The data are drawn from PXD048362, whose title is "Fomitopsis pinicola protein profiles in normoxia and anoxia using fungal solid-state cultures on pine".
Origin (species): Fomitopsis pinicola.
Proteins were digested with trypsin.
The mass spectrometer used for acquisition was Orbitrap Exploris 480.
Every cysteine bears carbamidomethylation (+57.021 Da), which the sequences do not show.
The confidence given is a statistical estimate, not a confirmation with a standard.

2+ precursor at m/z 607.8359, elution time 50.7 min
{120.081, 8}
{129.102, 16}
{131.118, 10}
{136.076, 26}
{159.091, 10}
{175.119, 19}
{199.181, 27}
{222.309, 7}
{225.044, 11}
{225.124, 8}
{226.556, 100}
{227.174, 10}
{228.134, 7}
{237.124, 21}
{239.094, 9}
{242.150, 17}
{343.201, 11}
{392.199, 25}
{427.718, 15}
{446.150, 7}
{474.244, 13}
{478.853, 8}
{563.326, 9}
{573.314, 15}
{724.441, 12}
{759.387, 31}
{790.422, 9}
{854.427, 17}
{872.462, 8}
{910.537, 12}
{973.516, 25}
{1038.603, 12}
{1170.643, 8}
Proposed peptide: IQTLWVANNR - 0.99
Mods: none
Elemental formula: C54H87N17O15
Precursor mass error: +0.4 ppm
Matched intensity: 29%
Backbone bonds with an ion: 6 of 9
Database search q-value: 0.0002
Measured neutral mass: 1213.657 Da
Peaks accounted for:
y(1)	175.119
y(4)	474.244
y(5)	573.314
y(6)	759.387
y(7)	872.462
y(8)	973.516
b(2)	242.150
b(3)	343.201
b(2)-NH3	225.124
imm W	159.091